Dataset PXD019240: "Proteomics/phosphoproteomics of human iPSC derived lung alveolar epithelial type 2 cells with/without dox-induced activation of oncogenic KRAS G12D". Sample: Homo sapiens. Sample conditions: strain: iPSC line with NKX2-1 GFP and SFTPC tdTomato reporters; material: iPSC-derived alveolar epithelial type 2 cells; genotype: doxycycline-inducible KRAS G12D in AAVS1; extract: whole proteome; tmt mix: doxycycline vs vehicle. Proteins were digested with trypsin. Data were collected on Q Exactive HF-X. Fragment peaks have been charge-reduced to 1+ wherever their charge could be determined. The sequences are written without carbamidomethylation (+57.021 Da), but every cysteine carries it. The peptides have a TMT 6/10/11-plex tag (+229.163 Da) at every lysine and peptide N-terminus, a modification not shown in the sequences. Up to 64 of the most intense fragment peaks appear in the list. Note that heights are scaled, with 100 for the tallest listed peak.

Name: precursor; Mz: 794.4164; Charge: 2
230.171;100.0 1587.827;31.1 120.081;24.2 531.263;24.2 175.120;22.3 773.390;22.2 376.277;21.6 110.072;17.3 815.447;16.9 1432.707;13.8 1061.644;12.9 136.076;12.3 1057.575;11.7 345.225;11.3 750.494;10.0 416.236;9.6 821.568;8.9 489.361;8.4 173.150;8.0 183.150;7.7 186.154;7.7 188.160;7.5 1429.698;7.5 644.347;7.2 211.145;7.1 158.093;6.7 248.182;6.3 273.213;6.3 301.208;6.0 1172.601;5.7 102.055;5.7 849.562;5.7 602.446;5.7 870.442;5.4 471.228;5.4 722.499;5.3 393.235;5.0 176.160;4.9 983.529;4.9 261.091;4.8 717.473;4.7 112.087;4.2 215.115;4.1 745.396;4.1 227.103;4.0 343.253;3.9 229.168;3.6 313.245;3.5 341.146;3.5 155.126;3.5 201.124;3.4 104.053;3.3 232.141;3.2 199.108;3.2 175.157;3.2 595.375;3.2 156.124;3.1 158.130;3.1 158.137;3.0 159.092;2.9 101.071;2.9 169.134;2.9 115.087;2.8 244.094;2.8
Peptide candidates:
1) ADDLEPIMELGR	0.99
Monoisotopic mass: 1586.8177 Da | Precursor error: +0.3 ppm | Backbone bonds with an ion: 10 of 11 | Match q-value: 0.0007 | Neutral mass: 1586.818 Da | Order taken from the database: M8-E9
Fragment ions: imm. E at 102.055, imm. M at 104.053, imm. R-NH3 at 112.087, y1-NH3 at 158.093, y1 at 175.120, y2-NH3 at 215.115, intact tag at 230.171, y2 at 232.141, a1 at 273.213, b1 at 301.208, y3 at 345.225, b2 at 416.236, EPIM internal at 471.228, b3 at 531.263, b4 at 644.347, a5 at 745.396, b5 at 773.390, y7 at 815.447, b6 at 870.442, b7 at 983.529, y9 at 1057.575, y10 at 1172.601, p at 1587.827